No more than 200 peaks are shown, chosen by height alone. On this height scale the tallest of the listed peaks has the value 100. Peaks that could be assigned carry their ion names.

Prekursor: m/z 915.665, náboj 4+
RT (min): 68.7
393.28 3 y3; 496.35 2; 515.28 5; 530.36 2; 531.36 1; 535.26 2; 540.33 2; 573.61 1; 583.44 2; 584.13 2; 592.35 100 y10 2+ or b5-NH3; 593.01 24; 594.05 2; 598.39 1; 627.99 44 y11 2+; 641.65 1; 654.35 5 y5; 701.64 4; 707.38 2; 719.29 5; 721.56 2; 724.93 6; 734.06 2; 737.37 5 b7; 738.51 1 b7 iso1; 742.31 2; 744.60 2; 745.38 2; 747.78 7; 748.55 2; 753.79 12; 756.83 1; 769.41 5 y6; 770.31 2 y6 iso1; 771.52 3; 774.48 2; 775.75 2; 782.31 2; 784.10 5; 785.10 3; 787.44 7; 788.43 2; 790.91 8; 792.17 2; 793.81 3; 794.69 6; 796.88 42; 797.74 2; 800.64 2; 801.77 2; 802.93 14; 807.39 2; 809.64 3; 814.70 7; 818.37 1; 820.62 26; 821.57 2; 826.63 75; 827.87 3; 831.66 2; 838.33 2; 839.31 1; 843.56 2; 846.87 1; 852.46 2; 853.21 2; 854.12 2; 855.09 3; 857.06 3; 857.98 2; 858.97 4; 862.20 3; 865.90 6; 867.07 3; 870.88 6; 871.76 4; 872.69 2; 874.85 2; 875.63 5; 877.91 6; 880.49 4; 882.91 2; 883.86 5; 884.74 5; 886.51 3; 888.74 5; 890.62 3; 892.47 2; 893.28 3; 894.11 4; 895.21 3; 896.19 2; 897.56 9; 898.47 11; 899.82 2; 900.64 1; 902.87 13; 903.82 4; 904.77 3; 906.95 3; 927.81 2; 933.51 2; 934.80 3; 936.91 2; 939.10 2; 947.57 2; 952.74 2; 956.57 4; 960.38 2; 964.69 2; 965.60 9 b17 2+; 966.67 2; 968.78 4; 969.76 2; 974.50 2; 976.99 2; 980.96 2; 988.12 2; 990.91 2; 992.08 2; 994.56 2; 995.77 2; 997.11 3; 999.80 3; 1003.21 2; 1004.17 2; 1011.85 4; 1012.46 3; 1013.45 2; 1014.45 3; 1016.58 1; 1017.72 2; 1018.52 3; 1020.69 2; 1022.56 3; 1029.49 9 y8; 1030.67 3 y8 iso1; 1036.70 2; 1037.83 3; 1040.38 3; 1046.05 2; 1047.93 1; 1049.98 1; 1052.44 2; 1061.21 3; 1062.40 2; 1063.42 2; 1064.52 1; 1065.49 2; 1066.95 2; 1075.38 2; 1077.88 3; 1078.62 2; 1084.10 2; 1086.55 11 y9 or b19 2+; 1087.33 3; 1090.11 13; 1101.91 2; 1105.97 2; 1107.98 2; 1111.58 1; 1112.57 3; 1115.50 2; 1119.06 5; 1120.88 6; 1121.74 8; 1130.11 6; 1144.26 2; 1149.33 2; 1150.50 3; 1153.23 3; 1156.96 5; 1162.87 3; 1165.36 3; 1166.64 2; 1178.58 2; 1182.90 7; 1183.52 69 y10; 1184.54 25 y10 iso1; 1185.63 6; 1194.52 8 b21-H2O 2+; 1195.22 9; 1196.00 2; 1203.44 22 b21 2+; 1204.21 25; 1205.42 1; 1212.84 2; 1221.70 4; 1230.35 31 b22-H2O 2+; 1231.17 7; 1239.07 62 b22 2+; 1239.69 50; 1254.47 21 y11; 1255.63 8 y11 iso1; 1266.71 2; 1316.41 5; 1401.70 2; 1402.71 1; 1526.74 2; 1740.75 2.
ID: QSEYTGAPVMMDKQSLYNQSFAPGPYDNFSMR (90%)
Mods: none | Bonds covered: 8 of 31 | Order not shown by the fragments: Q1-A7, P8-Y17, N18-F21, P23-G24, P25-Y26, N28-F29, S30-R32

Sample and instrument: The sample was obtained from Magallana gigas. The sample: material: gill mitochondria. Enzymatic digestion was performed using trypsin. The method of fragmentation was CID. Fragment masses are of low resolution, good to about 0.5 m/z.